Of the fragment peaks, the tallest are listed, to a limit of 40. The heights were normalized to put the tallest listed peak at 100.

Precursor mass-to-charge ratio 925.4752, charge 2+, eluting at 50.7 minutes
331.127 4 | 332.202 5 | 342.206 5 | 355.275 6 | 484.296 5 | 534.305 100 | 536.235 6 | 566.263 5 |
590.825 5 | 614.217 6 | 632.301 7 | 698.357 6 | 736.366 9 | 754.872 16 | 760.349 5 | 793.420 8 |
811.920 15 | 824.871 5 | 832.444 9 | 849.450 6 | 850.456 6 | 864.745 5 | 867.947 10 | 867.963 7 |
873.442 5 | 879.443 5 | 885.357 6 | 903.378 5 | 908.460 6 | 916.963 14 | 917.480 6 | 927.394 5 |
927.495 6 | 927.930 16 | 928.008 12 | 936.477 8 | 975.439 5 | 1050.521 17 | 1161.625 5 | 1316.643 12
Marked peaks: {"534.305": "y_4", "736.366": "y_6", "849.450": "y_7", "936.477": "y_8", "1050.521": "y_9", "754.872": "y_13(2+)", "867.947": "y_15(2+)", "342.206": "b_3", "1316.643": "b_12", "632.301": "y_5-NH3", "916.963": "precursor-NH3(2+)", "331.127": "internal NTD"}
Assignment: DLINTDKNSLSDPYVR - fairly high
Modified residues: none
Mass error: +7.6 ppm
Backbone bonds with an ion: 7 of 15
Order not fixed by the main ion series: N4-K7, S11-D12, P13-R16

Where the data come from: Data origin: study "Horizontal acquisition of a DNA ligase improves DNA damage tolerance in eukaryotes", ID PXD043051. The sample material stems from Adineta vaga. Sample details: material: whole animal soluble protein extract. The protein sample was treated with trypsin for digestion. Acquisition was done on timsTOF Pro.